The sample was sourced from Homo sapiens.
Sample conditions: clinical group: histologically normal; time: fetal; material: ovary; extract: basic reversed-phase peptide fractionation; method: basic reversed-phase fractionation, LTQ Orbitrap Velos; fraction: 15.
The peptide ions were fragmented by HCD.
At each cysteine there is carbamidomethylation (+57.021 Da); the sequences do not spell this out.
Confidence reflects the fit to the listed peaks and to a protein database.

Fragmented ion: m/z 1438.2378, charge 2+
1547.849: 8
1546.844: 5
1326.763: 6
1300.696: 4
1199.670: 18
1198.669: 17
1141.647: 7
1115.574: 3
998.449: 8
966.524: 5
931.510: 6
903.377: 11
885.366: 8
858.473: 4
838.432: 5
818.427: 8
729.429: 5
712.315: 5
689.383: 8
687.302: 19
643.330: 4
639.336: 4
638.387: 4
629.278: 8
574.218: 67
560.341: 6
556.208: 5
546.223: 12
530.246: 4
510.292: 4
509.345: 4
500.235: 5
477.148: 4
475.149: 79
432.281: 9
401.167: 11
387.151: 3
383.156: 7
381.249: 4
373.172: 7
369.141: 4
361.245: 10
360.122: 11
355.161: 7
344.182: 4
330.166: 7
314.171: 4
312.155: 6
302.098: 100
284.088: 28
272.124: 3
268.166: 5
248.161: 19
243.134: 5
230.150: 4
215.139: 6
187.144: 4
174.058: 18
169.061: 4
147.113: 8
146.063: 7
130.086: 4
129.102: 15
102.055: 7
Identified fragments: Imm-E at 102.055; y1-H2O at 129.102; y1-NH3 at 130.086; a1 at 146.063; y1 at 147.113; b1 at 174.058; int. TL-CO at 187.144; int. TL at 215.139; y2-H2O at 230.150; int. LE at 243.134; y2 at 248.161; int. GPL at 268.166; int. GDV at 272.124; int. EGD-H2O at 284.088; int. EGD at 302.098; int. LDT-H2O at 312.155; int. LEA at 314.171; int. LDT at 330.166; int. TLE at 344.182; b3 at 360.122; y3 at 361.245; int. EEQ-H2O at 369.141; int. GPLL at 381.249; int. EEQ at 387.151; int. EGDV at 401.167; y4 at 432.281; b4 at 475.149; int. LEEQ at 500.235; a5 at 546.223; b5-H2O at 556.208; y5 at 560.341; b5 at 574.218; b6 at 687.302; y6 at 689.383; y7 at 818.427; b8-H2O at 885.366; b8 at 903.377; y8 at 931.510; b9-H2O at 998.449; y10 at 1141.647; y11 at 1198.669; y11 isotope at 1199.670; y12 at 1326.763; y14 at 1546.844; y14 isotope at 1547.849
Top candidate: (+42.01)-MEGDVLDTLEALGYKGPLLEEQALTK, 99%
PTMs: acetylation on the N-terminus | Calculated mass: 2874.4572 Da | Precursor error: +1.3 ppm | Bond coverage: 18 of 25 | Protein match: Protein FAM98B (FAM98B, Q52LJ0) | Position in protein: 12-37 | Protein's organism: Homo sapiens | Neutral mass: 2874.461 Da